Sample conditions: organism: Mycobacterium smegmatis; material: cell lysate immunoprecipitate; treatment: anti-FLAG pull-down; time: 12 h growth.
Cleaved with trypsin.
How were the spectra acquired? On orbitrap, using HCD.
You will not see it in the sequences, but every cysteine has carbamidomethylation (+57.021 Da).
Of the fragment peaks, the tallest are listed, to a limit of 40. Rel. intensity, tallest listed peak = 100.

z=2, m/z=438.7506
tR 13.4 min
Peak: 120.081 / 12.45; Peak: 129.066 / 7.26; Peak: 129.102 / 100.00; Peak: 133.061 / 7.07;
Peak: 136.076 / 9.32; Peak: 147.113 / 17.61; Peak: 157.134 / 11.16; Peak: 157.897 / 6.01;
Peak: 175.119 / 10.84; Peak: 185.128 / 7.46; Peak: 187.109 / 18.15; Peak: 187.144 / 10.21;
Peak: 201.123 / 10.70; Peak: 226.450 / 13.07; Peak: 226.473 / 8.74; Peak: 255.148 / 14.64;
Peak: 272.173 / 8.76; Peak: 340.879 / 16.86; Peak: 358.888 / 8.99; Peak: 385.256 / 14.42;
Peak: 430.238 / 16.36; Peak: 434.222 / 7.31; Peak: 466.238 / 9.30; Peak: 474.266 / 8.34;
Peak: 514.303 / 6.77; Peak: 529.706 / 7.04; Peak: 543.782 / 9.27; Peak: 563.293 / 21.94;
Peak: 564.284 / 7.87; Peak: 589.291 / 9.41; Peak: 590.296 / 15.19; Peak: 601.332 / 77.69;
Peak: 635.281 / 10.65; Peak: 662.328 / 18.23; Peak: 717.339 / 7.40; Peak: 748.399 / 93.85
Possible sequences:
  KFSELPR (prob. 99%)
Mods: none
Chemical formula: C40H65N11O11
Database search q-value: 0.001
Order taken from the database: none
Matched peaks:
Peak: 120.081 / 12.45 [imm(F)]; Peak: 129.066 / 7.26 [?]; Peak: 129.102 / 100.00 [?]; Peak: 133.061 / 7.07 [?];
Peak: 136.076 / 9.32 [?]; Peak: 147.113 / 17.61 [?]; Peak: 157.134 / 11.16 [?]; Peak: 157.897 / 6.01 [?];
Peak: 175.119 / 10.84 [y1]; Peak: 185.128 / 7.46 [?]; Peak: 187.109 / 18.15 [?]; Peak: 187.144 / 10.21 [?];
Peak: 201.123 / 10.70 [?]; Peak: 226.450 / 13.07 [?]; Peak: 226.473 / 8.74 [?]; Peak: 255.148 / 14.64 [y2-NH3];
Peak: 272.173 / 8.76 [y2]; Peak: 340.879 / 16.86 [?]; Peak: 358.888 / 8.99 [?]; Peak: 385.256 / 14.42 [y3];
Peak: 430.238 / 16.36 [precursor-NH3²⁺]; Peak: 434.222 / 7.31 [?]; Peak: 466.238 / 9.30 [?]; Peak: 474.266 / 8.34 [?];
Peak: 514.303 / 6.77 [y4]; Peak: 529.706 / 7.04 [?]; Peak: 543.782 / 9.27 [?]; Peak: 563.293 / 21.94 [?];
Peak: 564.284 / 7.87 [?]; Peak: 589.291 / 9.41 [?]; Peak: 590.296 / 15.19 [?]; Peak: 601.332 / 77.69 [y5];
Peak: 635.281 / 10.65 [?]; Peak: 662.328 / 18.23 [?]; Peak: 717.339 / 7.40 [?]; Peak: 748.399 / 93.85 [y6]